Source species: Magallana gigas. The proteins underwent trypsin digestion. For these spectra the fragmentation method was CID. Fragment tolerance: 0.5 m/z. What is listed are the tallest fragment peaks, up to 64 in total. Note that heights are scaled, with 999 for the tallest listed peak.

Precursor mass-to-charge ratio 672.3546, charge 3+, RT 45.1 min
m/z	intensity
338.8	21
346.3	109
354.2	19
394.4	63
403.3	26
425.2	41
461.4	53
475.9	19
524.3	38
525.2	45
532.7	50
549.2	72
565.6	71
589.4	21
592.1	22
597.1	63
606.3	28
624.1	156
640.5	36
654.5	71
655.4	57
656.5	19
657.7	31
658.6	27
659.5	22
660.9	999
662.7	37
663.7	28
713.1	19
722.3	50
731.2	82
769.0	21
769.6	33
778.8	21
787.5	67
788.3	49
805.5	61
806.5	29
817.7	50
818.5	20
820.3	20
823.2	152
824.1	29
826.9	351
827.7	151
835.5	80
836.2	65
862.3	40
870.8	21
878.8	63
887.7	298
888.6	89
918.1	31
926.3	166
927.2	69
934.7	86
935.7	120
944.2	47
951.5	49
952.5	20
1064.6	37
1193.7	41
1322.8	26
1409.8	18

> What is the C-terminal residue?
K = lysine.

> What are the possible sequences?
QLEALQRELEESKDAQK (99%)

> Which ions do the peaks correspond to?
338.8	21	?
346.3	109	y(3)
354.2	19	?
394.4	63	?
403.3	26	?
425.2	41	?
461.4	53	y(4)
475.9	19	?
524.3	38	y(9)++
525.2	45	?
532.7	50	?
549.2	72	?
565.6	71	?
589.4	21	y(5)
592.1	22	?
597.1	63	?
606.3	28	?
624.1	156	b(16)+++ or y(16)-H2O+++
640.5	36	?
654.5	71	?
655.4	57	?
656.5	19	?
657.7	31	?
658.6	27	?
659.5	22	?
660.9	999	?
662.7	37	?
663.7	28	?
713.1	19	?
722.3	50	?
731.2	82	y(12)++
769.0	21	?
769.6	33	?
778.8	21	?
787.5	67	?
788.3	49	?
805.5	61	y(7)
806.5	29	y(7) M+1
817.7	50	?
818.5	20	?
820.3	20	?
823.2	152	y(14)++
824.1	29	?
826.9	351	b(14)-H2O++
827.7	151	?
835.5	80	b(14)++
836.2	65	?
862.3	40	?
870.8	21	?
878.8	63	?
887.7	298	y(15)++
888.6	89	?
918.1	31	?
926.3	166	b(16)-H2O++
927.2	69	?
934.7	86	y(8)
935.7	120	?
944.2	47	y(16)++
951.5	49	?
952.5	20	?
1064.6	37	?
1193.7	41	?
1322.8	26	?
1409.8	18	?

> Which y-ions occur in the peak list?
y3, y4, y5, y7, y8, y9, y12, y14, y15 and y16.

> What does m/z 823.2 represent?
m/z 823.2 is identified as y(14)++, representing the last 14 residues (ALQRELEESKDAQK), charge 2+.

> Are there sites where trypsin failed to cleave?
2 in total, after R7 and K13.

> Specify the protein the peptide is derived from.
Radixin (CGI_10017309, K1PUJ1), residues 532 to 548; the same sequence is also encoded elsewhere (other genes: 8).